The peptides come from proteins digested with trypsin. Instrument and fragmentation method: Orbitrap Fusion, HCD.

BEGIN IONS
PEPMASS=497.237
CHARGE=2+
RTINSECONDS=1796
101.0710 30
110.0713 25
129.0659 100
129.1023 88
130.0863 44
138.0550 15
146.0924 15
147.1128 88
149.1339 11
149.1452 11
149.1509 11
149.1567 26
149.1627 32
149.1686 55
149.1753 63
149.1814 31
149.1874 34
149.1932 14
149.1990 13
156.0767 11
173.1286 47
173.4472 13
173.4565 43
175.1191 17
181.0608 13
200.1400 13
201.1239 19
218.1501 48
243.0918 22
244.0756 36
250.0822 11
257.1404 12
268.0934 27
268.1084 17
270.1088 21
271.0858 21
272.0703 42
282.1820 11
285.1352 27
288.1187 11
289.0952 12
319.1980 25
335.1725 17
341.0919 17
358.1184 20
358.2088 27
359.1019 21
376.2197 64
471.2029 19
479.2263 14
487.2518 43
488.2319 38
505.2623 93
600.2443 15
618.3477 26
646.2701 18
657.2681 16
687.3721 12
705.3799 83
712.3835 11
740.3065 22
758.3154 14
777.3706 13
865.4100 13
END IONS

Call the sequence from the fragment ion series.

The precursor's neutral mass is 992.459 Da, given m/z 497.237 and charge 2+.

y-ion ladder, read starting at the C-terminus, from H2O plus a proton (19.018):
y1 147.1128: +128.0950 = K
y2 218.1501: +71.0373 = A
y3 319.1980: +101.0479 = T
y4 376.2197: +57.0217 = G
y5 505.2623: +129.0426 = E
y6 618.3477: +113.0854 = L/I
y7 705.3799: +87.0322 = S
y8 865.4100: +160.0301 = C(+57.02)
Going from the last y ion to the whole peptide (MH+): 128.06 = Q

Sequence matched: QC[Carbamidomethyl]SIEGTAK (theoretical mass 992.460 Da). The masses do not tell L from I, so that choice is not read from the ladders.

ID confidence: 0.99
Annotation: 101.0710 a1, 129.1023 y1-H2O, 130.0863 y1-NH3, 147.1128 y1, 200.1400 y2-H2O, 201.1239 y2-NH3, 218.1501 y2, 270.1088 internal EGT-H2O, 271.0858 b2-H2O, 272.0703 b2-NH3, 288.1187 internal EGT, 289.0952 b2, 319.1980 y3, 358.1184 b3-H2O, 358.2088 y4-H2O, 359.1019 b3-NH3, 376.2197 y4, 471.2029 b4-H2O, 487.2518 y5-H2O, 488.2319 p-H2O(2+), 505.2623 y5, 600.2443 b5-H2O, 618.3477 y6, 657.2681 b6-H2O, 687.3721 y7-H2O, 705.3799 y7, 758.3154 b7-H2O, 865.4100 y8